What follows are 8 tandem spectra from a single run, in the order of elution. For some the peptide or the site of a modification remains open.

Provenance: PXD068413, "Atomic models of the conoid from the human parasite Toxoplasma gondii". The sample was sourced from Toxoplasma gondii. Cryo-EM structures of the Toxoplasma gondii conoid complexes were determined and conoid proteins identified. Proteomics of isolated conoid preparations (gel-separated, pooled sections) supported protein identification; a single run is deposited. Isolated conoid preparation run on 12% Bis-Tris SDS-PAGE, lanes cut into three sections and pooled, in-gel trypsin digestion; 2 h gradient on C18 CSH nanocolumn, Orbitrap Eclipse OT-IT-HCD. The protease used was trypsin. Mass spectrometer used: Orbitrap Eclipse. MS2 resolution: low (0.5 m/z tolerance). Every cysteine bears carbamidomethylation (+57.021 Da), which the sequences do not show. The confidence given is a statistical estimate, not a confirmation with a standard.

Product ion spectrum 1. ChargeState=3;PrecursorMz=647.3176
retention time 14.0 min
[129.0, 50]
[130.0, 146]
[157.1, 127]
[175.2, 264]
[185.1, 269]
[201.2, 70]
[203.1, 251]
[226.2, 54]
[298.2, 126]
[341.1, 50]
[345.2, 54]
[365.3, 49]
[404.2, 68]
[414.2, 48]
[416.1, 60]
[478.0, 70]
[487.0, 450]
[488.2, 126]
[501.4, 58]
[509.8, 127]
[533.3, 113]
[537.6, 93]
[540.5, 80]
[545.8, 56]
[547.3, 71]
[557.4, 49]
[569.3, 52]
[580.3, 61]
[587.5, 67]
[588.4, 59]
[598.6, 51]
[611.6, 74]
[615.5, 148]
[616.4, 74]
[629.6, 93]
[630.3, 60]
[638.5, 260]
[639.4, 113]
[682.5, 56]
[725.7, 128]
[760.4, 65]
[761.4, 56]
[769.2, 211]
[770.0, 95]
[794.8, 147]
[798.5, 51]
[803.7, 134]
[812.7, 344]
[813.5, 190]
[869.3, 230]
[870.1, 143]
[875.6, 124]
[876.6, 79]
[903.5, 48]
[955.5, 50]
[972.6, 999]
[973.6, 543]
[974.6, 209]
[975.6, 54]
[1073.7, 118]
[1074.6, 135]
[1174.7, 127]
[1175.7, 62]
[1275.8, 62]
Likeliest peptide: TTLSSSSTTTPGGNQDTKR at M+1
Posterior probability: 99%
PTMs: none; Calculated mass: 1937.9290 Da; Share of listed intensity explained: 62%; Bond coverage: 11 of 18
Marked peaks:
[129.0, 50] (?)
[130.0, 146] (?)
[157.1, 127] (y1-H2O)
[175.2, 264] (y1)
[185.1, 269] (b2-H2O)
[201.2, 70] (?)
[203.1, 251] (b2)
[226.2, 54] (?)
[298.2, 126] (b3-H2O)
[341.1, 50] (?)
[345.2, 54] (?)
[365.3, 49] (?)
[404.2, 68] (y3)
[414.2, 48] (?)
[416.1, 60] (?)
[478.0, 70] (?)
[487.0, 450] (y9 2+)
[488.2, 126] (?)
[501.4, 58] (y4-H2O)
[509.8, 127] (?)
[533.3, 113] (?)
[537.6, 93] (y10 2+)
[540.5, 80] (?)
[545.8, 56] (?)
[547.3, 71] (?)
[557.4, 49] (?)
[569.3, 52] (?)
[580.3, 61] (?)
[587.5, 67] (?)
[588.4, 59] (?)
[598.6, 51] (?)
[611.6, 74] (?)
[615.5, 148] (?)
[616.4, 74] (?)
[629.6, 93] (y12-H2O 2+)
[630.3, 60] (?)
[638.5, 260] (y12 2+)
[639.4, 113] (?)
[682.5, 56] (?)
[725.7, 128] (y14 2+)
[760.4, 65] (?)
[761.4, 56] (?)
[769.2, 211] (y15 2+)
[770.0, 95] (?)
[794.8, 147] (?)
[798.5, 51] (?)
[803.7, 134] (y16-H2O 2+)
[812.7, 344] (y16 2+)
[813.5, 190] (?)
[869.3, 230] (y17 2+)
[870.1, 143] (?)
[875.6, 124] (y8)
[876.6, 79] (y8 isotope)
[903.5, 48] (?)
[955.5, 50] (y9-NH3)
[972.6, 999] (y9)
[973.6, 543] (y9 isotope)
[974.6, 209] (?)
[975.6, 54] (?)
[1073.7, 118] (y10)
[1074.6, 135] (?)
[1174.7, 127] (y11)
[1175.7, 62] (y11 isotope)
[1275.8, 62] (y12)

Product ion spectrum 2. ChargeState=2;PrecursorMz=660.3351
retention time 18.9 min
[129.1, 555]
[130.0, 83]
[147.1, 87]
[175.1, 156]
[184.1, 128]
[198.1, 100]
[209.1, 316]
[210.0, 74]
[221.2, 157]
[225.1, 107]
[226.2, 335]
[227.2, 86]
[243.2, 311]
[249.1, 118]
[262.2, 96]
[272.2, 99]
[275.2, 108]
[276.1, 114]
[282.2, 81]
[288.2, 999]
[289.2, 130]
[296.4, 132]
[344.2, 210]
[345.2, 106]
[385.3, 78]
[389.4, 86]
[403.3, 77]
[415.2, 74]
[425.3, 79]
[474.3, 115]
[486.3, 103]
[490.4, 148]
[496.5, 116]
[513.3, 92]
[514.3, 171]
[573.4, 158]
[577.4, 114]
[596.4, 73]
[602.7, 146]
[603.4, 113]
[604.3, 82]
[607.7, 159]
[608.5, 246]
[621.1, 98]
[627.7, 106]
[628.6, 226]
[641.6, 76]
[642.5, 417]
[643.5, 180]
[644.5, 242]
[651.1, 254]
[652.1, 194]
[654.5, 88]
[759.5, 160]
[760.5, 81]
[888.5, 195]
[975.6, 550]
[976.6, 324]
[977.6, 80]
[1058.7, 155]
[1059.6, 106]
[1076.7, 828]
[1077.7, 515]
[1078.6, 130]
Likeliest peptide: NKTSEDAVADLR at M+1
Posterior probability: 99%
PTMs: none; Calculated mass: 1317.6525 Da; Share of listed intensity explained: 49%; Bond coverage: 9 of 11
Marked peaks:
[129.1, 555] (?)
[130.0, 83] (?)
[147.1, 87] (?)
[175.1, 156] (y1)
[184.1, 128] (?)
[198.1, 100] (?)
[209.1, 316] (?)
[210.0, 74] (?)
[221.2, 157] (?)
[225.1, 107] (b2-H2O)
[226.2, 335] (b2-NH3)
[227.2, 86] (?)
[243.2, 311] (b2)
[249.1, 118] (?)
[262.2, 96] (?)
[272.2, 99] (?)
[275.2, 108] (?)
[276.1, 114] (?)
[282.2, 81] (?)
[288.2, 999] (y2)
[289.2, 130] (?)
[296.4, 132] (?)
[344.2, 210] (b3)
[345.2, 106] (?)
[385.3, 78] (y3-H2O)
[389.4, 86] (?)
[403.3, 77] (?)
[415.2, 74] (?)
[425.3, 79] (?)
[474.3, 115] (y4)
[486.3, 103] (?)
[490.4, 148] (?)
[496.5, 116] (?)
[513.3, 92] (?)
[514.3, 171] (?)
[573.4, 158] (y5)
[577.4, 114] (?)
[596.4, 73] (?)
[602.7, 146] (?)
[603.4, 113] (?)
[604.3, 82] (?)
[607.7, 159] (?)
[608.5, 246] (?)
[621.1, 98] (?)
[627.7, 106] (?)
[628.6, 226] (?)
[641.6, 76] (?)
[642.5, 417] (?)
[643.5, 180] (?)
[644.5, 242] (y6)
[651.1, 254] (p-H2O 2+)
[652.1, 194] (?)
[654.5, 88] (?)
[759.5, 160] (y7)
[760.5, 81] (y7 isotope)
[888.5, 195] (y8)
[975.6, 550] (y9)
[976.6, 324] (y9 isotope)
[977.6, 80] (?)
[1058.7, 155] (y10-H2O)
[1059.6, 106] (y10-H2O isotope)
[1076.7, 828] (y10)
[1077.7, 515] (y10 isotope)
[1078.6, 130] (?)

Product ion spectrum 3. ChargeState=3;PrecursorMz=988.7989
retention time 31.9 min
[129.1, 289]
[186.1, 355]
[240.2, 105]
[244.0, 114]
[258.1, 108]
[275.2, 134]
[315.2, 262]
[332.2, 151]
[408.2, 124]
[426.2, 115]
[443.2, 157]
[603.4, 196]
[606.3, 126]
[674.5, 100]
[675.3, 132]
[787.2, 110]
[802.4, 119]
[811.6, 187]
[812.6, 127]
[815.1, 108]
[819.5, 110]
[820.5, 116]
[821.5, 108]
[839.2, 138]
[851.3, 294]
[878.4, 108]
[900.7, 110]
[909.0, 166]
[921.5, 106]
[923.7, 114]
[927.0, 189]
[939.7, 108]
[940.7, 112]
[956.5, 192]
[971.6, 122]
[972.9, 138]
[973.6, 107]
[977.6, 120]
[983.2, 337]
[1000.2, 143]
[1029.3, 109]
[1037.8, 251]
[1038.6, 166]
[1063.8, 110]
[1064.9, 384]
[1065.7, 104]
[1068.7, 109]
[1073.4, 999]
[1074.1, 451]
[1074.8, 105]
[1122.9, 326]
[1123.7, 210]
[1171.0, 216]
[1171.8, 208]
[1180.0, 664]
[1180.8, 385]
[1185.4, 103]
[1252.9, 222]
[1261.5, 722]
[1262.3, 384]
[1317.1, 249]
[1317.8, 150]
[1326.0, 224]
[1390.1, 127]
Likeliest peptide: ANEQYNVAEEDKN(+0.98)FNEEQHASQLKK
Posterior probability: 45%
Alternative assignments: ANEQYNVAEEDKNFN(+0.98)EEQHASQLKK 25%; ANEQYNVAEEDKNFNEEQHASQLKK at M+1 15%
A deamidated peptide is hard to tell from a heavier isotope of the unmodified one.
Marked peaks for the first candidate:
[129.1, 289] (y1-H2O)
[186.1, 355] (b2)
[240.2, 105] (?)
[244.0, 114] (?)
[258.1, 108] (?)
[275.2, 134] (y2)
[315.2, 262] (b3)
[332.2, 151] (?)
[408.2, 124] (?)
[426.2, 115] (b4-NH3)
[443.2, 157] (b4)
[603.4, 196] (y5)
[606.3, 126] (b5)
[674.5, 100] (y6)
[675.3, 132] (?)
[787.2, 110] (y20 3+ or y13 2+)
[802.4, 119] (b7-NH3)
[811.6, 187] (y7)
[812.6, 127] (y7 isotope)
[815.1, 108] (?)
[819.5, 110] (b7)
[820.5, 116] (?)
[821.5, 108] (?)
[839.2, 138] (?)
[851.3, 294] (y14 2+)
[878.4, 108] (?)
[900.7, 110] (?)
[909.0, 166] (y15 2+)
[921.5, 106] (?)
[923.7, 114] (?)
[927.0, 189] (?)
[939.7, 108] (y8)
[940.7, 112] (?)
[956.5, 192] (?)
[971.6, 122] (?)
[972.9, 138] (?)
[973.6, 107] (y16 2+)
[977.6, 120] (?)
[983.2, 337] (p-H2O 3+)
[1000.2, 143] (?)
[1029.3, 109] (?)
[1037.8, 251] (?)
[1038.6, 166] (?)
[1063.8, 110] (?)
[1064.9, 384] (?)
[1065.7, 104] (?)
[1068.7, 109] (y9)
[1073.4, 999] (y18 2+)
[1074.1, 451] (?)
[1074.8, 105] (?)
[1122.9, 326] (y19 2+)
[1123.7, 210] (?)
[1171.0, 216] (?)
[1171.8, 208] (?)
[1180.0, 664] (y20 2+)
[1180.8, 385] (?)
[1185.4, 103] (?)
[1252.9, 222] (?)
[1261.5, 722] (y21 2+)
[1262.3, 384] (?)
[1317.1, 249] (?)
[1317.8, 150] (?)
[1326.0, 224] (y22 2+)
[1390.1, 127] (y23 2+)

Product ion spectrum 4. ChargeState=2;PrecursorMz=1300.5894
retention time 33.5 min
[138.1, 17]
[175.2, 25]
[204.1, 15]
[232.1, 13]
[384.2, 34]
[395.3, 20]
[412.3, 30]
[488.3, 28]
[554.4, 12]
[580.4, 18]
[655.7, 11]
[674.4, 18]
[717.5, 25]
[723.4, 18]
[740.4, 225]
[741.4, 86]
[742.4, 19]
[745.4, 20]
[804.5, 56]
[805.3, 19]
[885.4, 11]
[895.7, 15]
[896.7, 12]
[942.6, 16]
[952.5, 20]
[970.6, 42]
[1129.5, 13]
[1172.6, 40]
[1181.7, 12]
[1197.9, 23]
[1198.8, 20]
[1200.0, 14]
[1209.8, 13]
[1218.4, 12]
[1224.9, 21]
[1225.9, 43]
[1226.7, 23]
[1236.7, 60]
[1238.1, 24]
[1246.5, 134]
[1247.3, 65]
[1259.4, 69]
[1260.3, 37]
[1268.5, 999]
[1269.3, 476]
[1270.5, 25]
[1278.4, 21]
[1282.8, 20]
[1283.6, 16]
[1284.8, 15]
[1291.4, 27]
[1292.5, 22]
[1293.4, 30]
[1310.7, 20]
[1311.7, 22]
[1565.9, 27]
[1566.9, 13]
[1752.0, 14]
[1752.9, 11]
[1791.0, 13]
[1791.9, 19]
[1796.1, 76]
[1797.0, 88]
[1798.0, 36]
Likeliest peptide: TRTEVSAPQPGTPTCPDCPAPM(+15.99)GR at M+1
Posterior probability: 90%
PTMs: oxidation on M22; Calculated mass: 2598.1625 Da; Share of listed intensity explained: 18%; Bond coverage: 6 of 23
Marked peaks:
[138.1, 17] (?)
[175.2, 25] (y1)
[204.1, 15] (?)
[232.1, 13] (?)
[384.2, 34] (?)
[395.3, 20] (?)
[412.3, 30] (?)
[488.3, 28] (b4)
[554.4, 12] (?)
[580.4, 18] (?)
[655.7, 11] (?)
[674.4, 18] (?)
[717.5, 25] (a7)
[723.4, 18] (?)
[740.4, 225] (?)
[741.4, 86] (?)
[742.4, 19] (?)
[745.4, 20] (b7)
[804.5, 56] (y7)
[805.3, 19] (y7 isotope)
[885.4, 11] (?)
[895.7, 15] (?)
[896.7, 12] (?)
[942.6, 16] (?)
[952.5, 20] (b9-H2O)
[970.6, 42] (b9)
[1129.5, 13] (?)
[1172.6, 40] (?)
[1181.7, 12] (?)
[1197.9, 23] (?)
[1198.8, 20] (?)
[1200.0, 14] (?)
[1209.8, 13] (?)
[1218.4, 12] (?)
[1224.9, 21] (?)
[1225.9, 43] (b12)
[1226.7, 23] (b12 isotope)
[1236.7, 60] (?)
[1238.1, 24] (?)
[1246.5, 134] (?)
[1247.3, 65] (?)
[1259.4, 69] (y11-H2O)
[1260.3, 37] (y11-H2O isotope)
[1268.5, 999] (?)
[1269.3, 476] (?)
[1270.5, 25] (?)
[1278.4, 21] (?)
[1282.8, 20] (?)
[1283.6, 16] (?)
[1284.8, 15] (?)
[1291.4, 27] (p-H2O 2+)
[1292.5, 22] (?)
[1293.4, 30] (?)
[1310.7, 20] (?)
[1311.7, 22] (?)
[1565.9, 27] (b15-H2O)
[1566.9, 13] (?)
[1752.0, 14] (?)
[1752.9, 11] (?)
[1791.0, 13] (?)
[1791.9, 19] (?)
[1796.1, 76] (b17)
[1797.0, 88] (b17 isotope)
[1798.0, 36] (?)

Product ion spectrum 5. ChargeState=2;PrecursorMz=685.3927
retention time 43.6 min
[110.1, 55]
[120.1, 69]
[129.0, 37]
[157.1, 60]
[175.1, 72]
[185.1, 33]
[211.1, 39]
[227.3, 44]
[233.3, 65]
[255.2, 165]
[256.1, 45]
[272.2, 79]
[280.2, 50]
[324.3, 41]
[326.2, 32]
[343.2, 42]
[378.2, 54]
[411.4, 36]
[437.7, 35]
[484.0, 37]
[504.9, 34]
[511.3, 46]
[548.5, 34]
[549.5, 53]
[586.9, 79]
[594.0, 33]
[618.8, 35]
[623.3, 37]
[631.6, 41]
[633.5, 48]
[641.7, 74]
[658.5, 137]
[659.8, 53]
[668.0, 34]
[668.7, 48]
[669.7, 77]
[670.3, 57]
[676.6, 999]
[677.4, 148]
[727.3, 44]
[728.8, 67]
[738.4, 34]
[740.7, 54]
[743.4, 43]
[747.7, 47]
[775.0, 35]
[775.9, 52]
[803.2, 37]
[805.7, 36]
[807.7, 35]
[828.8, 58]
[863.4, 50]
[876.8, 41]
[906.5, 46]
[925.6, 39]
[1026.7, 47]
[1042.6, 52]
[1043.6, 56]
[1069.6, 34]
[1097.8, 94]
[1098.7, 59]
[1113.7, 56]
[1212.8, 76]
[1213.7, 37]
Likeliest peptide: RVAPSFPLSAAPR at M+1
Posterior probability: 99%
PTMs: none; Calculated mass: 1367.7674 Da; Share of listed intensity explained: 25%; Bond coverage: 8 of 12
Marked peaks:
[110.1, 55] (?)
[120.1, 69] (imm. F)
[129.0, 37] (?)
[157.1, 60] (?)
[175.1, 72] (y1)
[185.1, 33] (?)
[211.1, 39] (?)
[227.3, 44] (?)
[233.3, 65] (?)
[255.2, 165] (y2-NH3)
[256.1, 45] (?)
[272.2, 79] (y2)
[280.2, 50] (?)
[324.3, 41] (?)
[326.2, 32] (y3-NH3)
[343.2, 42] (y3)
[378.2, 54] (?)
[411.4, 36] (?)
[437.7, 35] (?)
[484.0, 37] (?)
[504.9, 34] (?)
[511.3, 46] (b5)
[548.5, 34] (?)
[549.5, 53] (?)
[586.9, 79] (?)
[594.0, 33] (?)
[618.8, 35] (?)
[623.3, 37] (?)
[631.6, 41] (?)
[633.5, 48] (?)
[641.7, 74] (?)
[658.5, 137] (b6)
[659.8, 53] (?)
[668.0, 34] (?)
[668.7, 48] (?)
[669.7, 77] (?)
[670.3, 57] (?)
[676.6, 999] (?)
[677.4, 148] (?)
[727.3, 44] (?)
[728.8, 67] (?)
[738.4, 34] (b7-NH3)
[740.7, 54] (?)
[743.4, 43] (?)
[747.7, 47] (?)
[775.0, 35] (?)
[775.9, 52] (?)
[803.2, 37] (?)
[805.7, 36] (?)
[807.7, 35] (?)
[828.8, 58] (?)
[863.4, 50] (?)
[876.8, 41] (?)
[906.5, 46] (?)
[925.6, 39] (?)
[1026.7, 47] (b10)
[1042.6, 52] (y10)
[1043.6, 56] (?)
[1069.6, 34] (?)
[1097.8, 94] (b11)
[1098.7, 59] (b11 isotope)
[1113.7, 56] (y11)
[1212.8, 76] (y12)
[1213.7, 37] (y12 isotope)

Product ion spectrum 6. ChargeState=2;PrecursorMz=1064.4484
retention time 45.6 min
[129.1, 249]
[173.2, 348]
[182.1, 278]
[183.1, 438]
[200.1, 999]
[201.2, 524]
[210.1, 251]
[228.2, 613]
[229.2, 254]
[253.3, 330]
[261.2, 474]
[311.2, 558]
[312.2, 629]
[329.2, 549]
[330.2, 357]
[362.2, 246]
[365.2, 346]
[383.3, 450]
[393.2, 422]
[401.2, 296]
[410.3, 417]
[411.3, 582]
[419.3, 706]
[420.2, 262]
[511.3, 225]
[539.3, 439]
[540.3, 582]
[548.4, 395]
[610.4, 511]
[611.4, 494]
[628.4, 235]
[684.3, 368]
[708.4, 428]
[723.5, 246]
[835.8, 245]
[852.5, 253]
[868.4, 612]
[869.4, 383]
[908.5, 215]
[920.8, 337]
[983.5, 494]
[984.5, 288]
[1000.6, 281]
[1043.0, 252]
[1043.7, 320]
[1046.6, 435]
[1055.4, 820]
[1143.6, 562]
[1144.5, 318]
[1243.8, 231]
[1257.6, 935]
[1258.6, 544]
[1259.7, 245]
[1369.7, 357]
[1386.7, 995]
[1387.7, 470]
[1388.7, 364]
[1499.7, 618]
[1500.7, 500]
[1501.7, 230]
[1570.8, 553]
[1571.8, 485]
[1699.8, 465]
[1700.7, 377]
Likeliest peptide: QVTVEALENCDCCEGTGGK at M+1
Posterior probability: 99%
PTMs: only the fixed ones; Calculated mass: 2125.8715 Da; Share of listed intensity explained: 63%; Bond coverage: 15 of 18
Marked peaks:
[129.1, 249] (y1-H2O)
[173.2, 348] (?)
[182.1, 278] (?)
[183.1, 438] (?)
[200.1, 999] (a2)
[201.2, 524] (?)
[210.1, 251] (b2-H2O)
[228.2, 613] (b2)
[229.2, 254] (?)
[253.3, 330] (?)
[261.2, 474] (y3)
[311.2, 558] (b3-H2O)
[312.2, 629] (b3-NH3)
[329.2, 549] (b3)
[330.2, 357] (?)
[362.2, 246] (y4)
[365.2, 346] (?)
[383.3, 450] (?)
[393.2, 422] (?)
[401.2, 296] (y5-H2O)
[410.3, 417] (?)
[411.3, 582] (b4-NH3)
[419.3, 706] (y5)
[420.2, 262] (y5 isotope)
[511.3, 225] (?)
[539.3, 439] (?)
[540.3, 582] (b5-NH3)
[548.4, 395] (y6)
[610.4, 511] (b6-H2O)
[611.4, 494] (?)
[628.4, 235] (b6)
[684.3, 368] (?)
[708.4, 428] (y7)
[723.5, 246] (b7-H2O)
[835.8, 245] (?)
[852.5, 253] (b8-H2O)
[868.4, 612] (y8)
[869.4, 383] (y8 isotope)
[908.5, 215] (?)
[920.8, 337] (?)
[983.5, 494] (y9)
[984.5, 288] (?)
[1000.6, 281] (?)
[1043.0, 252] (?)
[1043.7, 320] (?)
[1046.6, 435] (?)
[1055.4, 820] (?)
[1143.6, 562] (y10)
[1144.5, 318] (y10 isotope)
[1243.8, 231] (?)
[1257.6, 935] (y11)
[1258.6, 544] (y11 isotope)
[1259.7, 245] (?)
[1369.7, 357] (?)
[1386.7, 995] (y12)
[1387.7, 470] (y12 isotope)
[1388.7, 364] (?)
[1499.7, 618] (y13)
[1500.7, 500] (y13 isotope)
[1501.7, 230] (?)
[1570.8, 553] (y14)
[1571.8, 485] (y14 isotope)
[1699.8, 465] (y15)
[1700.7, 377] (y15 isotope)

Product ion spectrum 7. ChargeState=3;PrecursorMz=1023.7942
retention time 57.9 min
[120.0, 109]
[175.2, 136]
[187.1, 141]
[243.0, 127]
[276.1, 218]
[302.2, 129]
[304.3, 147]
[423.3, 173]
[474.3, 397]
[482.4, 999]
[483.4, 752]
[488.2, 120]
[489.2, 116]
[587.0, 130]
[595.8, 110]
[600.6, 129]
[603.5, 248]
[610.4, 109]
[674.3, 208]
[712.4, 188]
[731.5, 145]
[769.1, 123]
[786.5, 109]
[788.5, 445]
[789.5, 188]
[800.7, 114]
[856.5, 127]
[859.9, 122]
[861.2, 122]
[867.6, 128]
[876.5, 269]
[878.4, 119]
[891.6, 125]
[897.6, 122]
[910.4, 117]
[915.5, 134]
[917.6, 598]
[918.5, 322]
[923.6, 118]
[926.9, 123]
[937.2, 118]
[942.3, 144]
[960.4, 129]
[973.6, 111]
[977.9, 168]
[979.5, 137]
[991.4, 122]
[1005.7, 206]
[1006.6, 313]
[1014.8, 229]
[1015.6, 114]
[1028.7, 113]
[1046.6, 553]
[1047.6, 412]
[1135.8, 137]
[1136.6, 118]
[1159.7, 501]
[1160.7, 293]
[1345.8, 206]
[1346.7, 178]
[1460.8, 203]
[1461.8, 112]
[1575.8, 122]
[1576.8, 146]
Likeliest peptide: FQM(+15.99)KPEVTGTTADADDGELEENAEGLER at M+1
Posterior probability: 99%
PTMs: oxidation on M3; Calculated mass: 3067.3564 Da; Share of listed intensity explained: 51%; Bond coverage: 15 of 27
Marked peaks:
[120.0, 109] (?)
[175.2, 136] (y1)
[187.1, 141] (?)
[243.0, 127] (?)
[276.1, 218] (b2 or b4 2+)
[302.2, 129] (?)
[304.3, 147] (y2)
[423.3, 173] (b3)
[474.3, 397] (y4)
[482.4, 999] (?)
[483.4, 752] (?)
[488.2, 120] (?)
[489.2, 116] (?)
[587.0, 130] (?)
[595.8, 110] (?)
[600.6, 129] (?)
[603.5, 248] (y5)
[610.4, 109] (?)
[674.3, 208] (y6)
[712.4, 188] (?)
[731.5, 145] (?)
[769.1, 123] (?)
[786.5, 109] (?)
[788.5, 445] (y7)
[789.5, 188] (y7 isotope)
[800.7, 114] (?)
[856.5, 127] (?)
[859.9, 122] (?)
[861.2, 122] (?)
[867.6, 128] (?)
[876.5, 269] (b7)
[878.4, 119] (?)
[891.6, 125] (?)
[897.6, 122] (?)
[910.4, 117] (?)
[915.5, 134] (?)
[917.6, 598] (y8)
[918.5, 322] (y8 isotope)
[923.6, 118] (?)
[926.9, 123] (?)
[937.2, 118] (?)
[942.3, 144] (?)
[960.4, 129] (?)
[973.6, 111] (?)
[977.9, 168] (?)
[979.5, 137] (?)
[991.4, 122] (?)
[1005.7, 206] (?)
[1006.6, 313] (a9)
[1014.8, 229] (?)
[1015.6, 114] (?)
[1028.7, 113] (y9-H2O)
[1046.6, 553] (y9)
[1047.6, 412] (y9 isotope)
[1135.8, 137] (b10)
[1136.6, 118] (b10 isotope)
[1159.7, 501] (y10)
[1160.7, 293] (y10 isotope)
[1345.8, 206] (y12)
[1346.7, 178] (y12 isotope)
[1460.8, 203] (y13)
[1461.8, 112] (y13 isotope)
[1575.8, 122] (y14)
[1576.8, 146] (y14 isotope)

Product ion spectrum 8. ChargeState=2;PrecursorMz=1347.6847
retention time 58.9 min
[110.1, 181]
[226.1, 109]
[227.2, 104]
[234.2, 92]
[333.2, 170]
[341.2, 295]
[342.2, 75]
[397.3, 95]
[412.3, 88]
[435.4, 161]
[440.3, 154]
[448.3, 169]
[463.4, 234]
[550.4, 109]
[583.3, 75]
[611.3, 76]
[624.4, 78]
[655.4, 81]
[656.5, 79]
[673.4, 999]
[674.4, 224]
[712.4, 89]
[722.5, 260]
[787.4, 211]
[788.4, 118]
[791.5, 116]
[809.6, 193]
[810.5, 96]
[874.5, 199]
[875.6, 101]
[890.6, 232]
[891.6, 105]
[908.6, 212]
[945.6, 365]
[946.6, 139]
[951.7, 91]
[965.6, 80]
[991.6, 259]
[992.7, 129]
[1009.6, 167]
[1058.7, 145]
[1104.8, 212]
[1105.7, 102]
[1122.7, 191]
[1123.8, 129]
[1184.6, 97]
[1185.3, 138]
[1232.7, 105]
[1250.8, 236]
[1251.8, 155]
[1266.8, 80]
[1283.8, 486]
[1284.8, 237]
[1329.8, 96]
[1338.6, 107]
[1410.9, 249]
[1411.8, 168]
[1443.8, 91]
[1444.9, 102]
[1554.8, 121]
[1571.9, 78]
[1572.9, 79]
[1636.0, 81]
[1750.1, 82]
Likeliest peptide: ILVHSGDSVTIQCPGAIASNPQDVSK at M+1
Posterior probability: 99%
PTMs: only the fixed ones; Calculated mass: 2692.3490 Da; Share of listed intensity explained: 83%; Bond coverage: 19 of 25
Marked peaks:
[110.1, 181] (imm. H)
[226.1, 109] (?)
[227.2, 104] (b2)
[234.2, 92] (y2)
[333.2, 170] (y3)
[341.2, 295] (?)
[342.2, 75] (?)
[397.3, 95] (?)
[412.3, 88] (?)
[435.4, 161] (a4)
[440.3, 154] (?)
[448.3, 169] (y4)
[463.4, 234] (b4)
[550.4, 109] (b5)
[583.3, 75] (?)
[611.3, 76] (?)
[624.4, 78] (?)
[655.4, 81] (y6-H2O)
[656.5, 79] (?)
[673.4, 999] (y6)
[674.4, 224] (y6 isotope)
[712.4, 89] (?)
[722.5, 260] (b7)
[787.4, 211] (y7)
[788.4, 118] (y7 isotope)
[791.5, 116] (b8-H2O)
[809.6, 193] (b8)
[810.5, 96] (b8 isotope)
[874.5, 199] (y8)
[875.6, 101] (y8 isotope)
[890.6, 232] (b9-H2O)
[891.6, 105] (b9-H2O isotope)
[908.6, 212] (b9)
[945.6, 365] (y9)
[946.6, 139] (y9 isotope)
[951.7, 91] (?)
[965.6, 80] (?)
[991.6, 259] (b10-H2O)
[992.7, 129] (b10-H2O isotope)
[1009.6, 167] (b10)
[1058.7, 145] (y10)
[1104.8, 212] (b11-H2O)
[1105.7, 102] (b11-H2O isotope)
[1122.7, 191] (b11)
[1123.8, 129] (b11 isotope)
[1184.6, 97] (y23 2+)
[1185.3, 138] (?)
[1232.7, 105] (b12-H2O)
[1250.8, 236] (b12)
[1251.8, 155] (b12 isotope)
[1266.8, 80] (y13-NH3)
[1283.8, 486] (y13)
[1284.8, 237] (y13 isotope)
[1329.8, 96] (?)
[1338.6, 107] (?)
[1410.9, 249] (b13)
[1411.8, 168] (b13 isotope)
[1443.8, 91] (y14)
[1444.9, 102] (y14 isotope)
[1554.8, 121] (y15-NH3)
[1571.9, 78] (y15)
[1572.9, 79] (y15 isotope)
[1636.0, 81] (b16)
[1750.1, 82] (?)